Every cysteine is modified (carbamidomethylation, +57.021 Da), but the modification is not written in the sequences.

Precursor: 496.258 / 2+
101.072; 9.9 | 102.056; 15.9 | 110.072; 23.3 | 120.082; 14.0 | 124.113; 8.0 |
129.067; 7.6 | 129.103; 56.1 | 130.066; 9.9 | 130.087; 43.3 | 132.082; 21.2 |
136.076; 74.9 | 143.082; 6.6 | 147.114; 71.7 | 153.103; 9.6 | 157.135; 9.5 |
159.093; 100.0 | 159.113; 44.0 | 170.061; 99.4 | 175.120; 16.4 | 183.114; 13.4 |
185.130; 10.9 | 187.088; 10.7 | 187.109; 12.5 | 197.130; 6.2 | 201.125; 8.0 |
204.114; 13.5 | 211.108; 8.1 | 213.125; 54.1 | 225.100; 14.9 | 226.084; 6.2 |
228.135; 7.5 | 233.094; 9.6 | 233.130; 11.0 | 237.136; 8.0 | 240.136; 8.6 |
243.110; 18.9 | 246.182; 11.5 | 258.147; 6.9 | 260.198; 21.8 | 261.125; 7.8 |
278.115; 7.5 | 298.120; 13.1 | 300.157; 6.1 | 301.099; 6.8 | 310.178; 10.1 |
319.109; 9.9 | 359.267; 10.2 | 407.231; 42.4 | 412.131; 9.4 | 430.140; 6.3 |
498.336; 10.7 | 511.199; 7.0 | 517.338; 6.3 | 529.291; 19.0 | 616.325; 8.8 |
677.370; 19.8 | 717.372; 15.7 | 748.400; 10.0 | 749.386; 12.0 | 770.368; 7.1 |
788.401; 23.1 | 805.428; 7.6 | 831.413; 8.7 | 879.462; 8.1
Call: WQCGTVLK
Est. probability: 99%
Chemical formula: C44H70N12O12S
Share of listed intensity explained: 35%
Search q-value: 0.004
Source protein: Cytochrome c oxidase subunit 4, mitochondrial (COX4, Q5ALV5)
Protein's organism: Candida albicans
Peptide ends: one end was not made by the enzyme
Peak identities:
* 159.093 = imm W
* 147.114 = y1
* 129.103 = y1-18
* 130.087 = y1-17
* 788.401 = y7-17
* 260.198 = y2
* 677.370 = y6
* 298.120 = b2-17
* 359.267 = y3
* 101.072 = imm Q
* 319.109 = int. CGT
* 240.136 = int. GTV-18
* 805.428 = y7
* 258.147 = int. GTV
* 301.099 = int. CGT-18
* 517.338 = y5

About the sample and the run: Organism(s): Candida albicans. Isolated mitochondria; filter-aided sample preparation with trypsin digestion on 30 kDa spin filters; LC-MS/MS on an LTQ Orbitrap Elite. Experimental condition: material: isolated mitochondria; extract: FASP trypsin digest. The digest was prepared with trypsin. The fragmentation method was HCD, and the measurements were made on LTQ Orbitrap Elite.